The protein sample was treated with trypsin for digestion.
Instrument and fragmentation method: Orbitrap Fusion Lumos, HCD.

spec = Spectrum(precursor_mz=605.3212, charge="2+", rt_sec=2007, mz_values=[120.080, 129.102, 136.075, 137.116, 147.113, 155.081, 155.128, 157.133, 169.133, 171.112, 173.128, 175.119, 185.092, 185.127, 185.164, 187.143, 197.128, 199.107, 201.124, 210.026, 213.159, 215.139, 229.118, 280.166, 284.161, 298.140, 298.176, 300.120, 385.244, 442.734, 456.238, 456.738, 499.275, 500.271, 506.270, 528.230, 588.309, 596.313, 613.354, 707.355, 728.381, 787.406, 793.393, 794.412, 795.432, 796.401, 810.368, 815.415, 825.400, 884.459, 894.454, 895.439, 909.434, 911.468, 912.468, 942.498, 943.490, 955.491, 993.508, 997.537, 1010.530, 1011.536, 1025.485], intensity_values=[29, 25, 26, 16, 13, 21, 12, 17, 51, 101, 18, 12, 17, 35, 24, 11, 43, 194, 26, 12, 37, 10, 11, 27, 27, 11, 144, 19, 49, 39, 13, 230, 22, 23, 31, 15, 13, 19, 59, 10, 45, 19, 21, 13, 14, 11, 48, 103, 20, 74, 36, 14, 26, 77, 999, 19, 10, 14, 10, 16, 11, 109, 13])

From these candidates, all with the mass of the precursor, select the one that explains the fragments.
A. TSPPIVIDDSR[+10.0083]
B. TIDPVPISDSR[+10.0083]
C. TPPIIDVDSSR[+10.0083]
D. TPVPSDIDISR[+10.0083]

TPVPSDIDISR[+10.0083], listed as D.

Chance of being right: 99%
Peak labels: 185.13 (y1 +R[+10.0083]), 385.24 (y3 +IS), 500.27 (y4 +D), 613.35 (y5 +I), 728.38 (y6 +D), 815.42 (y7 +S), 912.47 (y8 +P), 456.74 (y8++), 1011.54 (y9 +V), 506.27 (y9++), 199.11 (b2 +TP), 298.18 (b3 +V), 825.40 (b8), 894.45 (y8-H2O), 895.44 (y8-NH3), 280.17 (b3-H2O), 171.11 (a2), 596.31 (precursor-H2O++), 169.13 (internal PV-CO), 173.13 (internal IS-CO), 185.09 (internal PS), 197.13 (internal PV), 201.12 (internal IS), 229.12 (internal DI), 284.16 (internal VPS), 300.12 (internal PSD), 528.23 (internal PSDID)